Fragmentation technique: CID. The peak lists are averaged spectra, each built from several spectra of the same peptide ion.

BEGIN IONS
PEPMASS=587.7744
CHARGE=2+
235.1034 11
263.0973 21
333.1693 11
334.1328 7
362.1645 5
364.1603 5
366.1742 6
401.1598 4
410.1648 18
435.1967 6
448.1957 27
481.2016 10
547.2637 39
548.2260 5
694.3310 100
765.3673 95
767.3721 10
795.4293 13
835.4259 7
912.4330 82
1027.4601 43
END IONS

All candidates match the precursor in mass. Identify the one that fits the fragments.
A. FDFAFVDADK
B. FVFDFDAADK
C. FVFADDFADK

Answer: A

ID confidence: near certain
Interpreted peaks: {"y3": 333.1693, "y4": 448.1957, "y5": 547.2637, "y6": 694.3310, "y7": 765.3673, "y8": 912.4330, "y9": 1027.4601, "b2": 263.0973, "b3": 410.1648, "b4": 481.2016, "a2": 235.1034, "int. DFA": 334.1328, "int. FVD": 362.1645, "int. FAF": 366.1742, "int. VDAD": 401.1598}